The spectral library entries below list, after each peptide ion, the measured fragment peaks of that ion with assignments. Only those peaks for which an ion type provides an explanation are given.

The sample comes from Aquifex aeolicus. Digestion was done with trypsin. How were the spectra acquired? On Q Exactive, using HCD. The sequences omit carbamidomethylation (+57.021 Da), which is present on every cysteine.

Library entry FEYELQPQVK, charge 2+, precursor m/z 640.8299
226.1186 207 internal QP
242.1502 66 internal LQ
246.1814 92 y2+
249.1230 768 a2+
265.1192 143 internal EY-CO
277.1177 562 b2+
293.1130 254 internal EY
325.1876 166 internal PQV
357.2126 46 y3-NH3+
374.2400 42 y3+
406.1977 51 internal YEL
440.1830 83 b3+
471.2923 999 y4+
569.2272 45 b4+
582.3300 144 y5-NH3+
599.3527 92 y5+
712.4355 262 y6+
823.4645 57 y7-H2O+
841.4742 252 y7+
1004.5378 490 y8+
1133.5756 53 y9+
Assignment confidence: 99%

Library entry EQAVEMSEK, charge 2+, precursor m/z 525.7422
171.1124 114 internal AV
240.0979 759 b2-H2O+
241.0807 122 b2-NH3+
258.1087 127 b2+
276.1552 117 y2+
300.1558 169 internal AVE
311.1345 622 b3-H2O+
363.1869 436 y3+
494.2295 404 y4+
605.2609 271 y5-H2O+
623.2708 987 y5+
722.3394 498 y6+
793.3741 999 y7+
904.4057 122 y8-NH3+
Assignment confidence: 99%

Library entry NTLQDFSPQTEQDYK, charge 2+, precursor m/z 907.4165
188.1032 269 a2+
198.0872 210 b2-H2O+
216.0974 565 b2+
244.0925 165 internal QD
310.1769 144 y2+
311.1723 186 b3-H2O+
329.1807 211 b3+
425.2026 104 y3+
553.2632 131 y4+
572.2658 129 b5+
699.2937 109 internal PQTEQD
783.3497 227 y6+
1008.4554 999 y8+
1095.4939 554 y9+
1242.5723 268 y10+
1243.5437 186 b11-H2O+
1357.5812 447 y11+
1468.6312 172 y12-NH3+
1485.6436 227 y12+
Assignment confidence: 99%

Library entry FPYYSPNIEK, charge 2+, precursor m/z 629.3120
217.1337 455 a2+
245.1287 347 b2+
258.1454 174 y2-H2O+
276.1553 136 y2+
325.1878 94 internal PNI
408.1962 230 b3+
555.7775 645 y9++
600.3346 436 y5+
687.3671 536 y6+
850.4308 999 y7+
869.3860 111 b7+
1013.4952 753 y8+
1110.5563 155 y9+
Assignment confidence: 99%

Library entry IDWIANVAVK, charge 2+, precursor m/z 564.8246
159.0916 999 imm W
171.1128 34 internal VA
186.0871 39 internal AN
201.1233 255 a2+
229.1181 257 b2+
246.1809 83 y2+
272.1756 248 internal WI-CO
274.1179 68 internal DW-CO
285.1557 156 internal ANV
299.1718 45 internal IAN
300.1709 62 internal WI
302.1140 145 internal DW
317.2181 155 y3+
356.1927 157 internal ANVA
384.2257 27 internal NVAV
397.1865 41 b3-H2O+
398.2379 39 internal IANV
415.1974 212 b3+
416.2862 79 y4+
442.2549 206 y8-NH3++
486.2341 29 internal DWIA
530.3292 154 y5+
601.3665 961 y6+
714.4506 630 y7+
900.5295 417 y8+
1015.5573 330 y9+
Assignment confidence: 99%